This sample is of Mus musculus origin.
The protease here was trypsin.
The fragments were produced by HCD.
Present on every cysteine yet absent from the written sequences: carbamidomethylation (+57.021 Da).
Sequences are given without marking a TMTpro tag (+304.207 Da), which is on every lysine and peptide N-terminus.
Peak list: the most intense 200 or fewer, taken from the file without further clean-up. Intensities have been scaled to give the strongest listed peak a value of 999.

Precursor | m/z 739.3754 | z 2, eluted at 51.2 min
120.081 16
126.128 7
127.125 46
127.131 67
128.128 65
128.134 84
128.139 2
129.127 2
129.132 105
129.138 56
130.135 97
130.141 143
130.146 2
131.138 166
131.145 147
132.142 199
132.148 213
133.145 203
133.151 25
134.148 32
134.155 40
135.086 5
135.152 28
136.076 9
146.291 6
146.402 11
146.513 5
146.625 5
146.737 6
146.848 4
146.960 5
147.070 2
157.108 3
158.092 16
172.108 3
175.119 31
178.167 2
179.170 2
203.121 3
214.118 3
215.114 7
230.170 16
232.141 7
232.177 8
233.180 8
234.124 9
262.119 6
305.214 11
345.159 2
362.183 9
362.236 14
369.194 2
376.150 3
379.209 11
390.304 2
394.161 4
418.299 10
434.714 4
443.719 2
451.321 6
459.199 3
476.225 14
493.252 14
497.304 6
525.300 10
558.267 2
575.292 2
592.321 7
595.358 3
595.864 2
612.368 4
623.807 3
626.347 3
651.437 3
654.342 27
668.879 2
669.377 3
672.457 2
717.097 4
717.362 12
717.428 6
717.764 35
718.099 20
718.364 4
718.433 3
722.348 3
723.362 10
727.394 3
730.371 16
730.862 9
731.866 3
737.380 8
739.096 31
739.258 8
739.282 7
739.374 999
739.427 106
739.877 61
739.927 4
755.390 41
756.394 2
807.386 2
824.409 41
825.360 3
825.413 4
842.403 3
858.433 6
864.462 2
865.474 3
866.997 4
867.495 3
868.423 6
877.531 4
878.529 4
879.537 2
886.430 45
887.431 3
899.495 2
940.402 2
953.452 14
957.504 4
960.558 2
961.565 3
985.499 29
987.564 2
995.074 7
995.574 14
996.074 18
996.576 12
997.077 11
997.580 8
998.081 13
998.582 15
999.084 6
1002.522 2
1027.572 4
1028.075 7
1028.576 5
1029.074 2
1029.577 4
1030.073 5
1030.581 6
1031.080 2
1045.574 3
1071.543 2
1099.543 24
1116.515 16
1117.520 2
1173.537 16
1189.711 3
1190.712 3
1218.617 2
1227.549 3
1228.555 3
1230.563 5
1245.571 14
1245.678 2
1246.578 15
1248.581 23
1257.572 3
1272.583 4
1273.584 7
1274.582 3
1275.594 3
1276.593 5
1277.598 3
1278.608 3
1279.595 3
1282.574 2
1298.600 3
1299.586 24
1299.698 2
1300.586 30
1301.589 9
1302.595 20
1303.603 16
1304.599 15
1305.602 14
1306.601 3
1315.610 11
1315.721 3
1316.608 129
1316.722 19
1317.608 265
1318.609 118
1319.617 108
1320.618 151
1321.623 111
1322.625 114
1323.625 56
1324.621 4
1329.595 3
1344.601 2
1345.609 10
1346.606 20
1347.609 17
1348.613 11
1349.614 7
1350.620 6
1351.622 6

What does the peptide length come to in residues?
10 amino acid residues.

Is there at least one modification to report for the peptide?
No, none to report.

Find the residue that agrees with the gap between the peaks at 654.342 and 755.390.
Measured gap 101.048 versus residue mass 101.048: a match to threonine (T).

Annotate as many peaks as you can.
175.119  y1 +R
232.141  y2 +G
379.209  y3 +F
493.252  y4 +N
592.321  y5 +V
723.362  y6 +M
362.183  y6^2
824.409  y7 +T
953.452  y8 +E
1116.515  y9 +Y
362.236  b1 +G
525.300  b2 +Y
654.342  b3 +E
755.390  b4 +T
886.430  b5 +M
985.499  b6 +V
1099.543  b7 +N
157.108  y1-18
158.092  y1-17
215.114  y2-17
476.225  y4-17
575.292  y5-17
807.386  y7-17
737.380  b4-18
868.423  b5-18
497.304  a2
626.347  a3
727.394  a4
858.433  a5
957.504  a6
1071.543  a7
730.371  precursor-18^2
730.862  precursor-17^2
739.374  precursor^2
345.159  int. MVN
376.150  int. YET-18
394.161  int. YET
120.081  imm. F
136.076  imm. Y
305.214  tag ion
126.128  tag reporter
127.125  tag reporter
127.131  tag reporter
128.128  tag reporter
128.134  tag reporter
128.139  tag reporter
129.127  tag reporter
129.132  tag reporter
129.138  tag reporter
130.135  tag reporter
130.141  tag reporter
130.146  tag reporter
131.138  tag reporter
131.145  tag reporter
132.142  tag reporter
132.148  tag reporter
133.145  tag reporter
133.151  tag reporter
134.148  tag reporter
134.155  tag reporter
135.152  tag reporter
739.877  precursor^2 13C
756.394  b4 13C
825.413  y7 13C
887.431  b5 13C
1117.520  y9 13C

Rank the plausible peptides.
GYETMVNFGR [near certain]

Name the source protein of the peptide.
Receptor expression-enhancing protein 3 (Reep3, Q99KK1), residues 114 to 123.